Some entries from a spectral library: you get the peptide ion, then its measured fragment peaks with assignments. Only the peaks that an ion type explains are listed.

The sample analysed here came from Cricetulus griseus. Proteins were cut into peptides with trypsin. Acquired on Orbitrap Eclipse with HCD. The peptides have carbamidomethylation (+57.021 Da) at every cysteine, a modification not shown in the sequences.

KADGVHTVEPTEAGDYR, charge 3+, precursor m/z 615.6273
  175.120/14 = y1
  304.661/18 = b6²⁺
  338.181/79 = y2
  346.179/24 = b7-H2O²⁺
  355.184/35 = b7²⁺
  395.716/13 = b8-H2O²⁺
  404.723/11 = b8²⁺
  454.708/37 = y8²⁺
  460.236/13 = b9-H2O²⁺
  469.238/34 = b9²⁺
  510.230/22 = y4
  581.264/37 = y5
  608.317/12 = b6
  710.313/31 = y6
  808.435/12 = b8
  811.351/26 = y7
  849.893/10 = y16-H2O²⁺
  858.902/11 = y16²⁺
  908.408/100 = y8
  937.475/32 = b9
  1019.452/9 = y9-H2O
  1037.454/39 = y9
  1136.523/15 = y10
Conf.: 99%

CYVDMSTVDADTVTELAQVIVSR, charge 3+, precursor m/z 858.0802
  201.123/23 = int. TV
  262.152/33 = y2
  296.107/41 = a2
  324.103/32 = b2
  361.220/46 = y3
  423.169/24 = b3
  474.303/53 = y4
  538.194/22 = b4
  573.377/25 = y5
  669.231/17 = b5
  701.434/58 = y6
  772.463/100 = y7
  885.551/65 = y8
  1014.594/49 = y9
  1115.634/90 = y10
  1214.712/20 = y11
Conf.: 99%

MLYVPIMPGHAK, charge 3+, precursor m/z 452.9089
  147.112/31 = y1
  217.136/49 = a2
  245.131/23 = b2
  255.145/26 = y5²⁺
  342.185/16 = int. PIM
  355.205/15 = y3
  363.177/20 = int. PGHA
  408.193/42 = b3
  425.733/28 = y8²⁺
  507.260/27 = b4
  509.282/100 = y5
  604.314/14 = b5
  640.326/47 = y6
  850.461/22 = y8
Conf.: 99%